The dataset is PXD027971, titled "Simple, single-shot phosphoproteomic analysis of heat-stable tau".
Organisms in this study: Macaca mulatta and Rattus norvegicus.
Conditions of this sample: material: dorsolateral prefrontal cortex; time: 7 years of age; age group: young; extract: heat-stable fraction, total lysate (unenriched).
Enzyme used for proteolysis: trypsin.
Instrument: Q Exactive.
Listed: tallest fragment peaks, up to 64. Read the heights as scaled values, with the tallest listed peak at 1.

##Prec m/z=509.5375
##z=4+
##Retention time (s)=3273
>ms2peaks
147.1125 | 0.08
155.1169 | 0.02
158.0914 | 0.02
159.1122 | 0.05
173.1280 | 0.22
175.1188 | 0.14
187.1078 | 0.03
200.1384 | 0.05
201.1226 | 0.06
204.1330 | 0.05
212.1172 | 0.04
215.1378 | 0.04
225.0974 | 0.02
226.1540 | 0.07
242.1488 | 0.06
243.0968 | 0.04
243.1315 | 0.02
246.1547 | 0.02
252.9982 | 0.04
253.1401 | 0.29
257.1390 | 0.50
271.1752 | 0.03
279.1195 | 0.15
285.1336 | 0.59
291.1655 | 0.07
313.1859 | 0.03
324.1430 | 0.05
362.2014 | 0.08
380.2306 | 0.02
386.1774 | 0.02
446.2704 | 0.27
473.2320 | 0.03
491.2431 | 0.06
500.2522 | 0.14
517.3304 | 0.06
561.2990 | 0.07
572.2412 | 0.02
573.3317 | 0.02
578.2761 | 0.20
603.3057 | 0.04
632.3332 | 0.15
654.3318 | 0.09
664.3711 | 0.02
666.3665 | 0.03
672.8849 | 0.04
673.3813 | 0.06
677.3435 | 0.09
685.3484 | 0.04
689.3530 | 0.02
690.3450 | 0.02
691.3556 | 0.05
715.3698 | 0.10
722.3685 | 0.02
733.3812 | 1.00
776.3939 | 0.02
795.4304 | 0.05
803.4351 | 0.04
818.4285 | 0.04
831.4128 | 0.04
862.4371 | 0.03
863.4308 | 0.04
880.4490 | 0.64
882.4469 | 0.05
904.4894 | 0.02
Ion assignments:
147.11 → y1
187.11 → y2-NH3
204.13 → y2
242.15 → b2
291.17 → y3
313.19 → b3
362.20 → y4
473.23 → y5-H2O
491.24 → y5
578.28 → y6
664.37 → b12-NH3++
672.88 → b12++
673.38 → b12++ isotope
685.35 → y13++
691.36 → y7
Peptide call: IQAKPKPKPNQNLSEASGK, probability 90%
Calculated mass: 2034.1222 Da
Explained intensity: 14%
Cleavages seen: 10 of 18
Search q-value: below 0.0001
Residues the ladder does not order: I1-Q2, K4-K6, P7-N12